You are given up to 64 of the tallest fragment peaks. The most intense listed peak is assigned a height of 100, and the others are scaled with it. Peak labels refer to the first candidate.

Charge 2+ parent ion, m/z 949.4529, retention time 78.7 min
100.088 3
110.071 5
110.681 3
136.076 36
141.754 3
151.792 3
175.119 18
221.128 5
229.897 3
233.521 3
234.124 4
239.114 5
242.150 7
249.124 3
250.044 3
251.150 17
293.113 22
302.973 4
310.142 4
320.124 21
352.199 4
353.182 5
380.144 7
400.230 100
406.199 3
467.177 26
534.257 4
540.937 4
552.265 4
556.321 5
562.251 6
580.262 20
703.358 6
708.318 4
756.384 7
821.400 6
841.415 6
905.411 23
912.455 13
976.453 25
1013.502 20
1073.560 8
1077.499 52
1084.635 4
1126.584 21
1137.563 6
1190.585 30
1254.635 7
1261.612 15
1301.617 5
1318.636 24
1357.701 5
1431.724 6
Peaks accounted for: 136.076 (immonium Y), 175.119 (y1), 242.150 (internal LQ), 293.113 (internal YE), 310.142 (a3), 320.124 (b3-H2O), 380.144 (internal SYE), 400.230 (y3), 406.199 (internal YEL), 467.177 (b4), 534.257 (internal YELQ), 552.265 (a5), 556.321 (y5), 562.251 (b5-H2O), 580.262 (b5), 703.358 (y6), 708.318 (b6), 821.400 (b7), 841.415 (y8-CH4SO), 905.411 (y8), 912.455 (y9-CH4SO), 976.453 (y9), 1013.502 (y10-CH4SO), 1077.499 (y10), 1126.584 (y11-CH4SO), 1190.585 (y11), 1254.635 (y12-CH4SO), 1301.617 (y12-NH3), 1318.636 (y12), 1431.724 (y13)
Putative peptide: SSYELQLTASDM[+15.9949]GVPQR, very high
Modified residues: oxidation on M12
Theoretical neutral mass: 1896.8887 Da
Precursor error: +1.3 ppm
Share of listed intensity explained: 81%
Cleavages seen: 10 of 16
Stretches of unproven order: S1-E4, S10-D11, G13-V14, P15-Q16

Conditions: Organism: Homo sapiens. Plasma or serum proteins digested (trypsin) in an automatable workflow; some samples depleted and fractionated by basic reversed-phase; single-run 20 min gradient LC-MS/MS on Q Exactive instruments with label-free quantification. Conditions of this sample: extract: depleted plasma, basic reversed-phase peptide fraction; fraction: 5. The sample was digested using trypsin. For these spectra the fragmentation method was HCD.